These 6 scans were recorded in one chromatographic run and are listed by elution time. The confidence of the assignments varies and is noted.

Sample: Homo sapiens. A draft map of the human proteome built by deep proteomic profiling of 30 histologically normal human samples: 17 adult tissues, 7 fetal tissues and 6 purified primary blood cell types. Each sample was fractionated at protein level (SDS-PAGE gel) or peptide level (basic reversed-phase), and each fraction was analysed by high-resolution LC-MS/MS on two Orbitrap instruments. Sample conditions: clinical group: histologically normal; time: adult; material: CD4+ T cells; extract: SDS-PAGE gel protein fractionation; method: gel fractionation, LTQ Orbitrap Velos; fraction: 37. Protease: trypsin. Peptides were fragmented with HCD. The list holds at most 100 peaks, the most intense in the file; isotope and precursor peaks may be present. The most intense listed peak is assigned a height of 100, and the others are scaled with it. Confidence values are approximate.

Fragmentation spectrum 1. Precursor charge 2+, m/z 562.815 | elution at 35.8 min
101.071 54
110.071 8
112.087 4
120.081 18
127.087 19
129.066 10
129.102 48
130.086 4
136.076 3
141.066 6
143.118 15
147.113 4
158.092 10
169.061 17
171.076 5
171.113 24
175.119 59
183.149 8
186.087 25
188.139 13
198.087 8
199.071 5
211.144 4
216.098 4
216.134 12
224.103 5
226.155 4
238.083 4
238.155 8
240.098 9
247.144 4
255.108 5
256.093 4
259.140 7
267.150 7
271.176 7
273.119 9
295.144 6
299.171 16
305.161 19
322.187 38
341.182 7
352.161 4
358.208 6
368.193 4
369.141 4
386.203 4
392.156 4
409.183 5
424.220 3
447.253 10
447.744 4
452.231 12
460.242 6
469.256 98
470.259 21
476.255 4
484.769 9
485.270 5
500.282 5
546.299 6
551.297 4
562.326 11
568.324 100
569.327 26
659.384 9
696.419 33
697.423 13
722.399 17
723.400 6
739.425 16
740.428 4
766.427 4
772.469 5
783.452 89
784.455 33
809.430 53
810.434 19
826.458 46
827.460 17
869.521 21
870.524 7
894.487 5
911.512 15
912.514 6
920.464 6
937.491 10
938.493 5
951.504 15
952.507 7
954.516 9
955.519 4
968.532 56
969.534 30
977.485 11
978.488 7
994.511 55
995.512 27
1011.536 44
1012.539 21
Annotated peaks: 175.119 [y1 +R], 322.187 [y2 +F], 469.256 [y3 +F], 568.324 [y4 +V], 696.419 [y5 +K], 783.452 [y6 +S], 911.512 [y7 +Q], 968.532 [y8 +G], 484.769 [y8^2], 158.092 [y1-NH3], 305.161 [y2-NH3], 452.231 [y3-NH3], 551.297 [y4-NH3], 766.427 [y6-NH3], 894.487 [y7-NH3], 447.253 [y7-H2O^2], 447.744 [y7-NH3^2], 951.504 [y8-NH3], 476.255 [y8-NH3^2], 129.102 [a1], 186.087 [GQ internal], 188.139 [SK-CO internal], 198.087 [QS-H2O internal], 216.098 [QS internal], 216.134 [SK internal], 247.144 [VF internal], 255.108 [GQS-H2O internal], 267.150 [FF-CO internal], 273.119 [GQS internal], 295.144 [FF internal], 101.071 [imm(Q)], 112.087 [imm(R-NH3)], 120.081 [imm(F)], 470.259 [y3 13C], 485.270 [y8^2 13C], 569.327 [y4 13C], 697.423 [y5 13C], 784.455 [y6 13C], 912.514 [y7 13C], 952.507 [y8-NH3 13C], 969.534 [y8 13C]
Putative peptide: [+43.0058]-IGQSKVFFR
Probability correct: 0.95
Bond coverage: 8 of 8; Order not fixed by the main ion series: none

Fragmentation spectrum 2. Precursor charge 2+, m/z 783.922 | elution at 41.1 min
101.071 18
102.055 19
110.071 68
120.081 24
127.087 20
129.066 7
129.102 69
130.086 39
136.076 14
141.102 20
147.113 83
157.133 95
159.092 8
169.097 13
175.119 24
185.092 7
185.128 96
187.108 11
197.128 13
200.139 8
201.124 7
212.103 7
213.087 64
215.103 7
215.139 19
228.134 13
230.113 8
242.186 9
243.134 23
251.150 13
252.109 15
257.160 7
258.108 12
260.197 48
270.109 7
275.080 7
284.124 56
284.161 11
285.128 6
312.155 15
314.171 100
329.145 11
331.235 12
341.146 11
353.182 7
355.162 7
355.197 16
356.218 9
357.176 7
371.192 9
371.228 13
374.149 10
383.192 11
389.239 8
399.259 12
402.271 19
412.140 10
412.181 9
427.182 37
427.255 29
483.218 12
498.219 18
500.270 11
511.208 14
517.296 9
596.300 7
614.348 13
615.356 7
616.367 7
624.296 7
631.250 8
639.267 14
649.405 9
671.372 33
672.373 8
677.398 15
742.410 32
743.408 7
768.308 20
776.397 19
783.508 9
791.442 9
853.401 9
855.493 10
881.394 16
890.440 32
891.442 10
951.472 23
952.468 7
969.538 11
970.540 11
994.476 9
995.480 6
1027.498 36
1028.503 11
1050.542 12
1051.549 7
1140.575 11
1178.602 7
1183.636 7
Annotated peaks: 147.113 [y1 +K], 260.197 [y2 +L], 389.239 [y3 +E], 517.296 [y4 +Q], 616.367 [y5 +V], 776.397 [y6 +C[+57.0215]], 890.440 [y7 +N], 1027.498 [y8 +H], 1140.575 [y9 +L], 185.128 [b2 +AL], 314.171 [b3 +E], 427.255 [b4 +L], 677.398 [b6 +LH], 791.442 [b7 +N], 951.472 [b8 +C[+57.0215]], 1050.542 [b9 +V], 1178.602 [b10 +Q], 129.102 [y1-H2O], 130.086 [y1-NH3], 242.186 [y2-H2O], 371.228 [y3-H2O], 500.270 [y4-NH3], 157.133 [a2], 399.259 [a4], 649.405 [a6], 200.139 [VQ-CO internal], 215.139 [LE-CO internal], 228.134 [VQ internal], 230.113 [QE-CO internal], 243.134 [LE internal], 251.150 [LH internal], 252.109 [HN internal], 258.108 [QE internal], 275.080 [NC[+57.0215] internal], 353.182 [QEL-H2O internal], 356.218 [LEL internal], 357.176 [VQE internal], 371.192 [QEL internal], 374.149 [NC[+57.0215]V internal], 412.140 [HNC[+57.0215] internal], 511.208 [HNC[+57.0215]V internal], 101.071 [imm(Q)], 102.055 [imm(E)], 110.071 [imm(H)], 891.442 [y7 13C], 952.468 [b8 13C], 1028.503 [y8 13C], 1051.549 [b9 13C]
Putative peptide: ALELLHNC[+57.0215]VQELK
Probability correct: 0.99
Bond coverage: 11 of 12; Order not fixed by the main ion series: A1-L2

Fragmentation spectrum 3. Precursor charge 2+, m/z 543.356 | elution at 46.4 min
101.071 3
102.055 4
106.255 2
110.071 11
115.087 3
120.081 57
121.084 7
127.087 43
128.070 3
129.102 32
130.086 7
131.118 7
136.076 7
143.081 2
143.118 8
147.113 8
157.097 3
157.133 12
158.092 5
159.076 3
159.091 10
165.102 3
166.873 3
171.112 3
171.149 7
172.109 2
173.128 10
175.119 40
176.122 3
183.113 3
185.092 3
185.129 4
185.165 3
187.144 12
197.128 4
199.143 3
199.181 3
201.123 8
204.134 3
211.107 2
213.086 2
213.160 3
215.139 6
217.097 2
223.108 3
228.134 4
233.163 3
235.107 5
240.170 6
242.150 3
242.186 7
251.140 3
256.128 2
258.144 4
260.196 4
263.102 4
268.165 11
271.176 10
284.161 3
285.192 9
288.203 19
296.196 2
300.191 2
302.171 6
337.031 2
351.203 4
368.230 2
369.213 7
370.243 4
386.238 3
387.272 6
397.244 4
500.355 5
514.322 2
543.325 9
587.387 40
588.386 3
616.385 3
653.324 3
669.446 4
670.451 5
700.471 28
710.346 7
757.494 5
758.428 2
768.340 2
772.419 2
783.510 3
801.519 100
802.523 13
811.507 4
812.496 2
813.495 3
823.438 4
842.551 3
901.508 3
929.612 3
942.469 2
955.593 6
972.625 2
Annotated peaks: 175.119 [y1 +R], 288.203 [y2 +I], 387.272 [y3 +V], 500.355 [y4 +L], 587.387 [y5 +S], 700.471 [y6 +I], 801.519 [y7 +T], 929.612 [y8 +K], 157.097 [b1 +[+43.0058]-L], 285.192 [b2 +K], 386.238 [b3 +T], 158.092 [y1-NH3], 271.176 [y2-NH3], 370.243 [y3-NH3], 783.510 [y7-H2O], 268.165 [b2-NH3], 368.230 [b3-H2O], 369.213 [b3-NH3], 129.102 [a1], 173.128 [IS-CO internal], 183.113 [IS-H2O internal], 185.165 [LV-CO internal], 187.144 [TI-CO internal], 197.128 [TI-H2O internal], 201.123 [IS internal], 213.160 [LV internal], 215.139 [TI internal], 284.161 [TIS-H2O internal], 300.191 [SLV internal], 302.171 [TIS internal], 176.122 [y1 13C], 588.386 [y5 13C], 802.523 [y7 13C]
Putative peptide: [+43.0058]-LKTISLVIR
Probability correct: 0.99
Bond coverage: 8 of 8; Order not fixed by the main ion series: none

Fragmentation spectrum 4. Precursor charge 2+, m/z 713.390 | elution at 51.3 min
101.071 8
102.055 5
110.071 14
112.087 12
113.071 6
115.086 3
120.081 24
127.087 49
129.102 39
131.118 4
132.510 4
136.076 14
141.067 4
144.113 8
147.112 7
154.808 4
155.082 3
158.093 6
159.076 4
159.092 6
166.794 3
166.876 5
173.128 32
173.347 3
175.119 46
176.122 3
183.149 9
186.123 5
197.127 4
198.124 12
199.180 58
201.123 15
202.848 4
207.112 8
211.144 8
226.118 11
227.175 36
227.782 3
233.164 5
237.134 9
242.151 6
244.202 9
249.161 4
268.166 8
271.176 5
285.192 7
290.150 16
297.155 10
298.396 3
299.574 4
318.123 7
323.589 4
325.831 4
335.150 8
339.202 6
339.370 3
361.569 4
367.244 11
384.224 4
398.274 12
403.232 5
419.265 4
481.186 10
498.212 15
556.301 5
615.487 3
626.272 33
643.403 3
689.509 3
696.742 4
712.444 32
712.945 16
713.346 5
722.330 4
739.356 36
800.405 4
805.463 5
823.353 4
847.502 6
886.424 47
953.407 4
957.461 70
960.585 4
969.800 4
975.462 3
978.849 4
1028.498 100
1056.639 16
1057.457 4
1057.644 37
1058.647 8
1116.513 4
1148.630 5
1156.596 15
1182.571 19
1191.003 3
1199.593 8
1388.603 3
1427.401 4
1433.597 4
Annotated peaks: 175.119 [y1 +R], 335.150 [y2 +C[+57.0215]], 498.212 [y3 +Y], 626.272 [y4 +Q], 739.356 [y5 +L], 886.424 [y6 +F], 957.461 [y7 +A], 1028.498 [y8 +A], 1199.593 [y9 +K[+43.0058]], 227.175 [b2 +LL], 398.274 [b3 +K[+43.0058]], 158.093 [y1-NH3], 318.123 [y2-NH3], 481.186 [y3-NH3], 722.330 [y5-NH3], 1182.571 [y9-NH3], 199.180 [a2], 242.151 [LQ internal], 285.192 [LK[+43.0058] internal], 290.150 [AAF internal], 403.232 [AAFL internal], 101.071 [imm(Q)], 112.087 [imm(R-NH3)], 120.081 [imm(F)], 136.076 [imm(Y)], 176.122 [y1 13C]
Putative peptide: LLK[+43.0058]AAFLQYC[+57.0215]R
Probability correct: 0.70
Competing matches: [+43.0058]-LLKAAFLQYC[+57.0215]R (prob. 0.30)

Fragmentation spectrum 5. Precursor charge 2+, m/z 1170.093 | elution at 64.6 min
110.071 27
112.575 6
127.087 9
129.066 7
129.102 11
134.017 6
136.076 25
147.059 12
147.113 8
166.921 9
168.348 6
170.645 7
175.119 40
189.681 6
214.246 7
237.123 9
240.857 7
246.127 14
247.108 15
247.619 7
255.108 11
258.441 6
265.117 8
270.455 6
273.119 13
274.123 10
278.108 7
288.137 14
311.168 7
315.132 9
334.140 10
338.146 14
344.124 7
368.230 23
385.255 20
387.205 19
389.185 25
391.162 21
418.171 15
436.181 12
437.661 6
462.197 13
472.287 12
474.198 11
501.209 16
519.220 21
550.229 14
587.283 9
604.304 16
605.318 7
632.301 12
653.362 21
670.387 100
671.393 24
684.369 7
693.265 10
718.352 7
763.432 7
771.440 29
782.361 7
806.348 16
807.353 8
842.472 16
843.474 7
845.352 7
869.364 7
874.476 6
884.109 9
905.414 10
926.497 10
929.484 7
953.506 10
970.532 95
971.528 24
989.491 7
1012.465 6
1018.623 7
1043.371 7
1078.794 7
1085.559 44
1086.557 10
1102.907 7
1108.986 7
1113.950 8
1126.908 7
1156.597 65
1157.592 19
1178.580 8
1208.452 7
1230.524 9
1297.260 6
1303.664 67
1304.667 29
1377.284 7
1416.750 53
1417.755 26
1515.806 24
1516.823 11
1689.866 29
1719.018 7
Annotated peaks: 175.119 [y1 +R], 385.255 [y3 +PI], 472.287 [y4 +S], 670.387 [y6 +PT], 771.440 [y7 +T], 842.472 [y8 +A], 970.532 [y9 +Q], 1085.559 [y10 +D], 1156.597 [y11 +A], 1303.664 [y12 +F], 1416.750 [y13 +L], 1515.806 [y14 +V], 368.230 [y3-NH3], 653.362 [y6-NH3], 953.506 [y9-NH3], 806.348 [b8-H2O], 905.414 [b9-H2O], 129.066 [AG internal], 237.123 [YT-CO internal], 247.108 [YT-H2O internal], 265.117 [YT internal], 315.132 [ADQ internal], 334.140 [FAD internal], 462.197 [FADQ internal], 136.076 [imm(Y)], 671.393 [y6 13C], 807.353 [b8-H2O 13C], 843.474 [y8 13C], 971.528 [y9 13C], 1086.557 [y10 13C], 1157.592 [y11 13C], 1304.667 [y12 13C], 1417.755 [y13 13C]
Putative peptide: [+43.0058]-GAGSYTIMVLFADQATPTSPIR
Probability correct: 0.98
Bond coverage: 12 of 21; Order not fixed by the main ion series: G1-M8, P17-T18, P20-I21

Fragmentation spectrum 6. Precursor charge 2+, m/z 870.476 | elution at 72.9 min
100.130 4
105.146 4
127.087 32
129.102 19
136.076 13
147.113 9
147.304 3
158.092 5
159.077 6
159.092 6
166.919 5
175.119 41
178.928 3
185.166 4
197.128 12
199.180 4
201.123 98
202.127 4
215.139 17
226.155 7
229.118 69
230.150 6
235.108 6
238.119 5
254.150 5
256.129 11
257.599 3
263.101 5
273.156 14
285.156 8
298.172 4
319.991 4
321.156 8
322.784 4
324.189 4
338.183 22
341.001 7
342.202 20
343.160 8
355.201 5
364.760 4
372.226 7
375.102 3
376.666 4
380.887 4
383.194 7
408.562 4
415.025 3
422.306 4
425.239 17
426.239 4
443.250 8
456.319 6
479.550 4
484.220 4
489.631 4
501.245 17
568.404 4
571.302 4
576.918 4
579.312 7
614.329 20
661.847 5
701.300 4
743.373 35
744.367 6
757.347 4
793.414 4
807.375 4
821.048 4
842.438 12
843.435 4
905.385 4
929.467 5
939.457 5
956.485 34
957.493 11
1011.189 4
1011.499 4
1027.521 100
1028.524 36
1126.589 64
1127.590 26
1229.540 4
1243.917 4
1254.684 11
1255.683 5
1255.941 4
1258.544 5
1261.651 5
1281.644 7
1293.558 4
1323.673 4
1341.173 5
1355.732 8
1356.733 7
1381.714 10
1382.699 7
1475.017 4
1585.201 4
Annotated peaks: 175.119 [y1 +R], 338.183 [y2 +Y], 501.245 [y3 +Y], 614.329 [y4 +L], 743.373 [y5 +E], 842.438 [y6 +V], 956.485 [y7 +N], 1027.521 [y8 +A], 229.118 [b2 +DI], 342.202 [b3 +I], 443.250 [b4 +T], 158.092 [y1-NH3], 321.156 [y2-NH3], 484.220 [y3-NH3], 939.457 [y7-NH3], 1381.714 [y11-NH3], 324.189 [b3-H2O], 425.239 [b4-H2O], 201.123 [a2], 197.128 [IT-H2O internal], 215.139 [IT internal], 273.156 [TK[+43.0058] internal], 285.156 [VAN internal], 343.160 [NVE internal], 372.226 [TK[+43.0058]V internal], 136.076 [imm(Y)], 202.127 [a2 13C], 426.239 [b4-H2O 13C], 843.435 [y6 13C], 957.493 [y7 13C], 1028.524 [y8 13C]
Putative peptide: DIITK[+43.0058]VANVELYYR
Probability correct: 0.99
Bond coverage: 11 of 13; Order not fixed by the main ion series: D1-I2, K5-V6